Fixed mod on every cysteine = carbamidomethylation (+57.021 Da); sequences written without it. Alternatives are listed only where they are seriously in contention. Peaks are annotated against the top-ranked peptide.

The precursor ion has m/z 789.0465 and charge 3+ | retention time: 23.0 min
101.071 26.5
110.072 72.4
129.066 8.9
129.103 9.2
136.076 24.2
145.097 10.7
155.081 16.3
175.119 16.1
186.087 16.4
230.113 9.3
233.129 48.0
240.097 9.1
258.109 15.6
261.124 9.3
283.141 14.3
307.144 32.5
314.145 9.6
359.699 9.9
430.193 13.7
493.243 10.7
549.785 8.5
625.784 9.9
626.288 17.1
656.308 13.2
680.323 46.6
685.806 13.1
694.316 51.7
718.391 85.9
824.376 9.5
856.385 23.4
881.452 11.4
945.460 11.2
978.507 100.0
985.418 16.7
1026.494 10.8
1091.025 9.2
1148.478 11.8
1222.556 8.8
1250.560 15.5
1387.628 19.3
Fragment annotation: 175.119 is y_1, 718.391 is y_6, 359.699 is y_6++, 881.452 is y_7, 978.507 is y_8, 1026.494 is y_16++, 186.087 is b_2, 314.145 is b_3, 1250.560 is b_10, 625.784 is b_10++, 1387.628 is b_11, 694.316 is b_11++, 824.376 is b_13++, 685.806 is b_11-NH3++, 233.129 is int(PY-CO), 261.124 is int(PY), 101.071 is immonium Q, 110.072 is immonium H, 136.076 is immonium Y
Top hit: GQQYHRPYGYHPYPLTMTR (prob. 0.90)
Modifications: none
Calculated monoisotopic mass: 2364.1222 Da
Error: -1.9 ppm
Matched intensity: 64%
Order taken from the database: G1-Q2, Y4-Y10, P14-T18
Looks chimeric with: ATQEYEAEYSVCK [z=2] - 307.144 is y_2, 430.193 is b_4, 493.243 is y_4, 656.308 is y_5, 856.385 is y_7

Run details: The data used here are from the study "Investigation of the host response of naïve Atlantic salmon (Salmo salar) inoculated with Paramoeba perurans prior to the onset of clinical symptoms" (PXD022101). Origin (species): Salmo salar. The enzyme used for digestion was trypsin. Acquired on Q Exactive with HCD.